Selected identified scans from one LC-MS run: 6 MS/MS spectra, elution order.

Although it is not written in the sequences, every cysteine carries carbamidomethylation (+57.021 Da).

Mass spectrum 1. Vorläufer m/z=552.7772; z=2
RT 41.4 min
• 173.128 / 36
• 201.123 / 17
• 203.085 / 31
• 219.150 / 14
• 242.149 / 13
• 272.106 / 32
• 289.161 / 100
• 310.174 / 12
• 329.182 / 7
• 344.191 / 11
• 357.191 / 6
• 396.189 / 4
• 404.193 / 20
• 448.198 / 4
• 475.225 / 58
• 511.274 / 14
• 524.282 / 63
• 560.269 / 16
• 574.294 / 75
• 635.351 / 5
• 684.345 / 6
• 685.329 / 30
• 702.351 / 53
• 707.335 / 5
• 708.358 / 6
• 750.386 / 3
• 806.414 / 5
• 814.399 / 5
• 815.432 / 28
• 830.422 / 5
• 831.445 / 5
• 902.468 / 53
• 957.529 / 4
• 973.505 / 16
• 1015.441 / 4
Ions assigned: 289.16 = y3 | 404.19 = y4 | 475.23 = y5 | 574.29 = y6 | 702.35 = y7 | 815.43 = y8 | 902.47 = y9 | 973.51 = y10 | 203.09 = b2 | 685.33 = y7-NH3 | 272.11 = b3-H2O | 684.35 = b7-NH3 | 173.13 = int. SL-CO | 201.12 = int. SL | 242.15 = int. LQ | 329.18 = int. SLQ
Best candidate: MASLQVADGGR
Reliability: high, 99%
Competing matches: -
Calculated mass: 1103.5393 Da; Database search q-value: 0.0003; Source protein: trypsin (LOC101448046, M4V2E4)

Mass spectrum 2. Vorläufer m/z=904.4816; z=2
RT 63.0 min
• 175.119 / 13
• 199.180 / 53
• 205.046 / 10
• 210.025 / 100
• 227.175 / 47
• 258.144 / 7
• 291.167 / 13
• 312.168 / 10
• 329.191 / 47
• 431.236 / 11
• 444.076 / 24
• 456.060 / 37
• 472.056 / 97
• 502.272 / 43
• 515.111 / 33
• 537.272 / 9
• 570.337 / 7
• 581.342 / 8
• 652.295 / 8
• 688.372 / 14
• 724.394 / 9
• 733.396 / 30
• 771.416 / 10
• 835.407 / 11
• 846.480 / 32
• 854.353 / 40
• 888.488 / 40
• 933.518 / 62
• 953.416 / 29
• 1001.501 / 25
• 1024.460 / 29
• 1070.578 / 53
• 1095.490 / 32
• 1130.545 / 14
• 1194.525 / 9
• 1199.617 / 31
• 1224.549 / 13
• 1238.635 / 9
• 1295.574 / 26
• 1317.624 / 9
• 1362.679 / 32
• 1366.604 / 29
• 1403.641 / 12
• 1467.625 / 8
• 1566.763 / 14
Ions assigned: 175.12 = y1 | 329.19 = y3 | 570.34 = y5 | 733.40 = y6 | 846.48 = y7 | 933.52 = y8 | 1070.58 = y9 | 1199.62 = y10 | 1362.68 = y11 | 1566.76 = y13 | 1238.64 = b10 | 312.17 = y3-NH3
Best candidate: KLGFYEHSLYLQPGR
Reliability: high, 99%
Competing matches: -
Calculated mass: 1806.9417 Da; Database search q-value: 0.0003; Source protein: Inter-alpha-trypsin inhibitor heavy chain H2 (LOC106609267, A0A1S3SG78)

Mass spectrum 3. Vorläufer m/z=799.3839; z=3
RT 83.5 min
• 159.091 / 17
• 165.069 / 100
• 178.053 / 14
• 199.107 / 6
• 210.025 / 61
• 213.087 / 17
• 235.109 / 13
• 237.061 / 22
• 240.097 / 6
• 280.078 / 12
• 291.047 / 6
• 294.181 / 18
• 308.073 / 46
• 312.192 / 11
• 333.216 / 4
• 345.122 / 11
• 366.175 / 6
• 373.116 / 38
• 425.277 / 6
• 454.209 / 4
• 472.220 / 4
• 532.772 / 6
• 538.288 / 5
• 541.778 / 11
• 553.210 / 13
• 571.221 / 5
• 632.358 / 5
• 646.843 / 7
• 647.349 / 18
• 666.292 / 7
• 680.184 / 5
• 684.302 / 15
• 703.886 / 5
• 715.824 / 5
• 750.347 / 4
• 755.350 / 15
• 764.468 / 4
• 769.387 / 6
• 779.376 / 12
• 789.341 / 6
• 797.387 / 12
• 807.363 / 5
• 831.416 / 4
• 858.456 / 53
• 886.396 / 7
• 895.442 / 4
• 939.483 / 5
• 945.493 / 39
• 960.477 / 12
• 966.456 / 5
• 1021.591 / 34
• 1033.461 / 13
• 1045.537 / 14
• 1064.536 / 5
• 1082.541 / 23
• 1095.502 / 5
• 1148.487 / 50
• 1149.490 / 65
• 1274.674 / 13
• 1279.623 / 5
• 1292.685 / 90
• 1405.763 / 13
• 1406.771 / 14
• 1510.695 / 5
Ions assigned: 333.22 = y3 | 632.36 = y6 | 858.46 = y8 | 945.49 = y9 | 1082.54 = y10 | 541.78 = y10(2+) | 1292.69 = y12 | 646.84 = y12(2+) | 1405.76 = y13 | 308.07 = b2 | 680.18 = b5 | 1064.54 = y10-H2O | 532.77 = y10-H2O(2+) | 1274.67 = y12-H2O | 280.08 = a2 | 294.18 = int. PTL-H2O | 312.19 = int. PTL | 373.12 = int. CPD | 425.28 = int. PTLL | 472.22 = int. CPTL | 571.22 = int. PDCPT | 684.30 = int. PDCPTL | 1406.77 = y13 13C
Best candidate: M[+15.9949]CPDCPTLLPLHSPEGLESVK
Reliability: fairly high, 90%
Competing matches: -
Calculated mass: 2395.1222 Da; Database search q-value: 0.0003; Source protein: Alpha-2-HS-glycoprotein 1 (ahsg1, A0A1S3KKE9)

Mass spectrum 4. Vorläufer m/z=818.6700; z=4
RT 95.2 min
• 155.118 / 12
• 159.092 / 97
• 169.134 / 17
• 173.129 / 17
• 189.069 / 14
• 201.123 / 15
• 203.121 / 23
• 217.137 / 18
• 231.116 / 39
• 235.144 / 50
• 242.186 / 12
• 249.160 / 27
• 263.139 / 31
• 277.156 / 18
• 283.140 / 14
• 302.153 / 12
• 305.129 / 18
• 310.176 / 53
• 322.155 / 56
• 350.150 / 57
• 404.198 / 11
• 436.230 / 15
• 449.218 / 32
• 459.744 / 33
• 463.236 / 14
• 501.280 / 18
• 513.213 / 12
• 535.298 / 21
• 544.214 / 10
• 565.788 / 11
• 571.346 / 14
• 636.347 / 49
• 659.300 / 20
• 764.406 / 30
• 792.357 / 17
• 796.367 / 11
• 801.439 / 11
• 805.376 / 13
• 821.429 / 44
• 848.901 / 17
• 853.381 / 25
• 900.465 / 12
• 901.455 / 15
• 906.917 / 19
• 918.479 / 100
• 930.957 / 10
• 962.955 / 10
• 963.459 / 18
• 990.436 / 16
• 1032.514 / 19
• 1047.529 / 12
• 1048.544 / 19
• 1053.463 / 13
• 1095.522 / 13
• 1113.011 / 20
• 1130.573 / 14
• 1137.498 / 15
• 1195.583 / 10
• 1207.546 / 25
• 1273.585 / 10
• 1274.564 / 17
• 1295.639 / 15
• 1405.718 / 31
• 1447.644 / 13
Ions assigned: 436.23 = y3 | 535.30 = y4 | 636.35 = y5 | 764.41 = y6 | 821.43 = y7 | 918.48 = y8 | 459.74 = y8(2+) | 1032.51 = y9 | 1195.58 = y10 | 1405.72 = y12 | 231.12 = b2 | 1047.53 = b9 | 1295.64 = b11 | 900.47 = y8-H2O | 901.46 = y8-NH3 | 930.96 = y16-NH3(2+) | 801.44 = b7-H2O | 1130.57 = b10-H2O | 565.79 = b10-H2O(2+) | 203.12 = a2 | 283.14 = int. PGQ
Best candidate: VMIKPYSPMTFVQTDKPIYNPGQTVNFR
Reliability: fairly high, 90%
Competing matches: -
Calculated mass: 3270.6570 Da; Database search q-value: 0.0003; Source protein: Alpha-2-macroglobulin (LOC106612537, A0ABM3FAY5)

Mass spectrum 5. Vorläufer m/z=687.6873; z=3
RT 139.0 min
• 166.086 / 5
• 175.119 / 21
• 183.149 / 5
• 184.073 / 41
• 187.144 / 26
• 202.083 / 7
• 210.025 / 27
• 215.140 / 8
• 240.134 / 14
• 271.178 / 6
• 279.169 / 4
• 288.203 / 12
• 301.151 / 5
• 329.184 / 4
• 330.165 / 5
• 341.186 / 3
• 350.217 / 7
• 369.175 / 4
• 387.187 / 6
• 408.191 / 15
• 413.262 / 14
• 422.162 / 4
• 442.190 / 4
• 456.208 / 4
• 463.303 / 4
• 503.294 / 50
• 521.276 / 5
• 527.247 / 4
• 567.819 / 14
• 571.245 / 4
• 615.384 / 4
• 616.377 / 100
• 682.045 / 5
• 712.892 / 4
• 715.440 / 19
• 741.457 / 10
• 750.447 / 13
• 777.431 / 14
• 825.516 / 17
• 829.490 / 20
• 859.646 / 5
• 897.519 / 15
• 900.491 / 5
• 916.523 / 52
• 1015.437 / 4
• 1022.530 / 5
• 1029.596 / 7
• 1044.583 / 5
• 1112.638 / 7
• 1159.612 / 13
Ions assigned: 175.12 = y1 | 288.20 = y2 | 503.29 = y4 | 616.38 = y5 | 715.44 = y6 | 829.49 = y7 | 916.52 = y8 | 1029.60 = y9 | 387.19 = b4 | 271.18 = y2-NH3 | 240.13 = b3-H2O | 369.18 = b4-H2O | 456.21 = b5-H2O | 184.07 = int. SN-H2O | 202.08 = int. SN | 301.15 = int. SNV | 329.18 = int. LSQ | 330.17 = int. SIE
Best candidate: GSIESGDLSDAISNVLSQIR
Reliability: fairly high, 90%
Competing matches: -
Calculated mass: 2060.0386 Da; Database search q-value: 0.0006; Source protein: Apolipoprotein B-100 (apoba, A0A1S3SQ44)

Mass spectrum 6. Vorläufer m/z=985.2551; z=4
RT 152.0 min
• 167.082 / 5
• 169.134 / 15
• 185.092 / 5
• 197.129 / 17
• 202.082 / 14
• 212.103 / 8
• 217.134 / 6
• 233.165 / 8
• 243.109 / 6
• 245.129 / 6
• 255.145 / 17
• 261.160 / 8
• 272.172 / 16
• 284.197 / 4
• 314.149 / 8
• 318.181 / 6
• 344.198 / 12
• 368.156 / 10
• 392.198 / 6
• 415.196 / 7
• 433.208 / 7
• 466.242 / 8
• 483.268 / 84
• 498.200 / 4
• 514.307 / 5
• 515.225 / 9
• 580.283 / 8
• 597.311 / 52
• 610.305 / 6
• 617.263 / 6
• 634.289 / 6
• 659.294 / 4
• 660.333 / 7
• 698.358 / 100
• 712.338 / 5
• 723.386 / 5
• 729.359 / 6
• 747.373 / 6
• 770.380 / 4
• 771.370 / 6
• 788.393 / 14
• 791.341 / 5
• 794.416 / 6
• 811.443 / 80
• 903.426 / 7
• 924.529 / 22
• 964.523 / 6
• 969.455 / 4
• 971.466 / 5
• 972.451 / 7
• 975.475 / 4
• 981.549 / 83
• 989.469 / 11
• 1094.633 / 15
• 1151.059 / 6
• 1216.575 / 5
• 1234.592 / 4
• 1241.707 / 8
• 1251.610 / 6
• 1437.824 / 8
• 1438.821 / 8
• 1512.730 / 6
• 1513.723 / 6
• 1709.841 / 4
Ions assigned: 272.17 = y2 | 483.27 = y4 | 597.31 = y5 | 698.36 = y6 | 811.44 = y7 | 924.53 = y8 | 981.55 = y9 | 1094.63 = y10 | 1241.71 = y11 | 1437.82 = y13 | 202.08 = b2 | 634.29 = b6 | 747.37 = b7 | 989.47 = b9 | 255.15 = y2-NH3 | 466.24 = y4-NH3 | 580.28 = y5-NH3 | 794.42 = y7-NH3 | 964.52 = y9-NH3 | 368.16 = b4-H2O | 515.23 = b5-H2O | 617.26 = b6-NH3 | 729.36 = b7-H2O | 971.47 = b9-H2O | 972.45 = b9-NH3 | 1216.58 = b11-NH3 | 167.08 = int. PS-H2O | 169.13 = int. PV-CO | 185.09 = int. PS | 197.13 = int. PV | 212.10 = int. NP | 217.13 = int. PF-CO | 233.17 = int. FL-CO | 243.11 = int. NQ | 245.13 = int. PF | 261.16 = int. FL | 284.20 = int. LGI | 318.18 = int. FLG | 344.20 = int. PVF | 392.20 = int. PFF | 433.21 = int. PSFT | 514.31 = int. PVFLG | 610.31 = int. PFFFA | 660.33 = int. PSFTLN | 723.39 = int. PFFFAL | 1438.82 = y13 13C
Best candidate: SNPSFTLNQPFFFALMDDKTQAPVFLGIITNPNPR
Reliability: fairly high, 90%
Competing matches: -
Calculated mass: 3936.9873 Da; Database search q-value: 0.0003; Source protein: Alpha-2-antiplasmin isoform X1 (LOC106581172, A0ABM3DLQ9)

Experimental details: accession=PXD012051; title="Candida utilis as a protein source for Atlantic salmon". The sample material stems from Salmo salar. Sample details: material: blood plasma. Digested with trypsin. The spectra were recorded on Q Exactive.